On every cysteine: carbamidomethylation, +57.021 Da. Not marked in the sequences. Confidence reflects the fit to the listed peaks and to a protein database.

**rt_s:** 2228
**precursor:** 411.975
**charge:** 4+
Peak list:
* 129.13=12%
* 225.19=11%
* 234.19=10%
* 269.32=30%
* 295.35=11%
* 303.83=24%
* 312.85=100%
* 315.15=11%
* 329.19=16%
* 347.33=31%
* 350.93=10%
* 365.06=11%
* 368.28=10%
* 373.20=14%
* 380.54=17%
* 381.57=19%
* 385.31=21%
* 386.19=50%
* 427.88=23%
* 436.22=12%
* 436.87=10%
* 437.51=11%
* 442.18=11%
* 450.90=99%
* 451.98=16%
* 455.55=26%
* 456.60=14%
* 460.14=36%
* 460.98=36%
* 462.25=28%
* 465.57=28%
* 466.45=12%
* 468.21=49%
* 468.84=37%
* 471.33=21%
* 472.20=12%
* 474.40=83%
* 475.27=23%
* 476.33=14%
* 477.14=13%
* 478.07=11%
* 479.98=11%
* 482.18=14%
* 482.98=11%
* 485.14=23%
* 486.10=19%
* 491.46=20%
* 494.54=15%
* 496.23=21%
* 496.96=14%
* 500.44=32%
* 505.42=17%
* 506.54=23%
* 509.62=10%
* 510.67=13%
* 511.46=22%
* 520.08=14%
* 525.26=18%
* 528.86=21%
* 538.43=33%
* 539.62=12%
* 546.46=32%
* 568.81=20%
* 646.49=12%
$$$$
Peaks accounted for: y2 = 234.19, y3 = 347.33, y6 = 646.49, y7(2+) = 373.20, y9(2+) = 511.46, y10(2+) = 568.81, y12(3+) = 474.40, b2 = 225.19, b5(2+) = 312.85, b7(2+) = 450.90, b8(2+) = 500.44, b9(2+) = 528.86
Rank 1: SHRQDYLVGNKLSK
Conf.: high, 99%
PTMs: none; Matched intensity: 31%; Bonds covered: 8 of 13; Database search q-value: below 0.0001; Protein: Glutathione S-transferase (GSTA5, E1BGC0); Taxon: Bos taurus

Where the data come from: The specimen is from Bos taurus. The sample: material: granulosa cells; setting: small antral follicles 3-6 mm; extract: SDS-PAGE 10 bands, in-gel trypsin digest. Protease used: trypsin. Instrument = LTQ Orbitrap Velos. Expect fragment mass errors of up to 0.5 m/z.